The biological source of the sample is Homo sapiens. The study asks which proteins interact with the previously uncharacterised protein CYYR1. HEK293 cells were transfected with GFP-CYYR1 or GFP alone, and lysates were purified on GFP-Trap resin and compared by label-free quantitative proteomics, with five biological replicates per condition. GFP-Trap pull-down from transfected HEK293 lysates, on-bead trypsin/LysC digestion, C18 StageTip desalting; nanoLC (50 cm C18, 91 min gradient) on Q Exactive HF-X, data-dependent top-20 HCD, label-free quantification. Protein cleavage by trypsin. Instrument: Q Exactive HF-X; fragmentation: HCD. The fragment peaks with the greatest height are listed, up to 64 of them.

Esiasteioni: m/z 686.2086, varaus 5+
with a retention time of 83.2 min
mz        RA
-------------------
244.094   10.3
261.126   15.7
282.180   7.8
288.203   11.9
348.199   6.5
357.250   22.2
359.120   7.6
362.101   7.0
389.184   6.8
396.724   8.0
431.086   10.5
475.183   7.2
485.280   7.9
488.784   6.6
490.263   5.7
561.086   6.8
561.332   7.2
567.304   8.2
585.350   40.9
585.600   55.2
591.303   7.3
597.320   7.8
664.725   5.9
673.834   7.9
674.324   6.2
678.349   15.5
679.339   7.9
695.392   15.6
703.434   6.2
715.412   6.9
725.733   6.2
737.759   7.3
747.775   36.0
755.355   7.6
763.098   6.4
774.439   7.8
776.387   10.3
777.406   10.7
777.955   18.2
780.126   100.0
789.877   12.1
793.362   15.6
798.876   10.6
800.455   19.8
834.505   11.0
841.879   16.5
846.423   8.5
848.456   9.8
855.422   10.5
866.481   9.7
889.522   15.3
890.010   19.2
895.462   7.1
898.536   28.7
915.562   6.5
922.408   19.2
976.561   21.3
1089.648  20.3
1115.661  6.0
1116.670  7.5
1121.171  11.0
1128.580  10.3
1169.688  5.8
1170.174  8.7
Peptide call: KPPMLQPLALPPGLSVHQALERVLRLPAVASK
How sure: 0.60
Runners-up: -
Measured neutral mass: 3426.007 Da
Labelled peaks: 780.126: y22+++ | 747.775: y21+++ | 976.561: b9+ | 1089.648: b10+ | 695.392: b6+ | 1121.171: y21++ | 396.724: b7++ | 774.439: b7-H2O+ | 282.180: PLA internal | 488.784: b9++ | 348.199: b6++ | 1169.688: y22++